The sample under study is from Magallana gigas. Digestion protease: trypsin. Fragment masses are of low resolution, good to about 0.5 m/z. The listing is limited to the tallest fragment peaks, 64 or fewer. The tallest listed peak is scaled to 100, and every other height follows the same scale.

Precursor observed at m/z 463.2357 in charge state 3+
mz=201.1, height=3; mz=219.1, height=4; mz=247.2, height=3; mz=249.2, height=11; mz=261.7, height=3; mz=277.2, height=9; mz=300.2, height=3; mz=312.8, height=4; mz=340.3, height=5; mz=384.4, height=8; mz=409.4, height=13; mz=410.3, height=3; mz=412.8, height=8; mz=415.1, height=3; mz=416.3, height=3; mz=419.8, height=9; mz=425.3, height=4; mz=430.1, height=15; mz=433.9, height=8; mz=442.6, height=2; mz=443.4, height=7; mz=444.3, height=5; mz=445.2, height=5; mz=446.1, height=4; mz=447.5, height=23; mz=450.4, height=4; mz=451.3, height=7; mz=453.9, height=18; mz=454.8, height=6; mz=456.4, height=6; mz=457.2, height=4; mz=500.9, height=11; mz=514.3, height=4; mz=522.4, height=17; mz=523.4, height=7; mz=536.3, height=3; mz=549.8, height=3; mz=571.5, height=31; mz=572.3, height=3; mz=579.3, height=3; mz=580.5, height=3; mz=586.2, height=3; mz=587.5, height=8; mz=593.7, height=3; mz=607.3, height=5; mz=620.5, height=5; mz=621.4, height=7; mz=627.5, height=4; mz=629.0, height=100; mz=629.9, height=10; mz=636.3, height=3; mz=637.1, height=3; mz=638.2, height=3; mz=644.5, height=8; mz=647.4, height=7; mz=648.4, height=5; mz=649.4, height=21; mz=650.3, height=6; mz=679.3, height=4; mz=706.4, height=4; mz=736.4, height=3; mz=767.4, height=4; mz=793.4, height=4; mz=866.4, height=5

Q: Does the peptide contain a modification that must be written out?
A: The answer is no.

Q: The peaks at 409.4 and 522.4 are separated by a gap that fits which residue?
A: The two peaks differ by 113.0; this matches leucine or isoleucine (L/I), residue mass 113.1.

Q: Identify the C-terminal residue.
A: K = lysine.

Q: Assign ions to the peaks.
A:
219.1,a2
247.2,b2
384.4,b6^2
409.4,y3
410.3,y3 iso1
419.8,y10^3
433.9,b7^2
514.3,y8^2
522.4,y4
523.4,y4 iso1
571.5,y9^2
629.0,y10^2
736.4,y6
767.4,b6
866.4,b7

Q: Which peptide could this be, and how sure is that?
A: MDNKYDVIYVK, confident

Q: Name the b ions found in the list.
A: b2, b6 and b7.

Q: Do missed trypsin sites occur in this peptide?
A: It contains 1, located after K4.

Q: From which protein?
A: Large ribosomal subunit protein uL3m (A0A8W8JX40), residues 305 to 315; the same sequence is also encoded elsewhere (other genes: 1).